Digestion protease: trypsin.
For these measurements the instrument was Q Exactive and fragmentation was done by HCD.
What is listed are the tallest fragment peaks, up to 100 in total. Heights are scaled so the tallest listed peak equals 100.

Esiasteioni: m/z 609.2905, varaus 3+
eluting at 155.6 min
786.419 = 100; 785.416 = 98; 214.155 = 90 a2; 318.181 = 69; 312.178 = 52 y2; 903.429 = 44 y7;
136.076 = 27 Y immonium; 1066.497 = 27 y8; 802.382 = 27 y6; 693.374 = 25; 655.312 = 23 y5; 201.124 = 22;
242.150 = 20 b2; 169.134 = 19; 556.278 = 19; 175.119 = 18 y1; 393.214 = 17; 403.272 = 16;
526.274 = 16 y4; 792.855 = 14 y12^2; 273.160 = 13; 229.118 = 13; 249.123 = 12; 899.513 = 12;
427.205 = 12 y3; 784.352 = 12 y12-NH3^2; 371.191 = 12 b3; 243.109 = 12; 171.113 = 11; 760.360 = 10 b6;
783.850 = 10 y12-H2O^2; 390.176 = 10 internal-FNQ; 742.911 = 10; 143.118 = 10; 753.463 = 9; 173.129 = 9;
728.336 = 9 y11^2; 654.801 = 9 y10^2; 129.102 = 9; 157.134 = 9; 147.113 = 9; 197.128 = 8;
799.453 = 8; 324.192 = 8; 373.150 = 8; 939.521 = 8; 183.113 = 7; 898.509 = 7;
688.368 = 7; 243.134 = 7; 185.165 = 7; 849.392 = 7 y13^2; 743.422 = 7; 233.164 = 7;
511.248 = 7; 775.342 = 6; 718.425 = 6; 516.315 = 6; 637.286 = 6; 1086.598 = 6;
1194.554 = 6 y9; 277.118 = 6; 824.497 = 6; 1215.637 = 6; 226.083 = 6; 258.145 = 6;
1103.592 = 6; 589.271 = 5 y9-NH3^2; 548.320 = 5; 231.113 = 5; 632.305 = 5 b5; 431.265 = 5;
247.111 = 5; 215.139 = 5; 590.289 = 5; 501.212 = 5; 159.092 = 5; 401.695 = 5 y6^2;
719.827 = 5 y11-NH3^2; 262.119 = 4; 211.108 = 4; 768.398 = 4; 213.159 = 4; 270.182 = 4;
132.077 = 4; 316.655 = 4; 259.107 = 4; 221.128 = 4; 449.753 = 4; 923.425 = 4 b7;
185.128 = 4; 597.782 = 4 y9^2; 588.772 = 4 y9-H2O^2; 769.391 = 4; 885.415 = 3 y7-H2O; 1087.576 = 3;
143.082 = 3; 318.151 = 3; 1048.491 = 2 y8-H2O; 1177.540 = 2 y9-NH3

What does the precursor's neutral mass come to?
Neutral mass = 3 × (m/z − 1.00728) = 1824.850 Da.

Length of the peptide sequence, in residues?
14 amino acid residues.

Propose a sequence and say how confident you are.
(cam)-ALEFNQYTFEVDHR - 0.85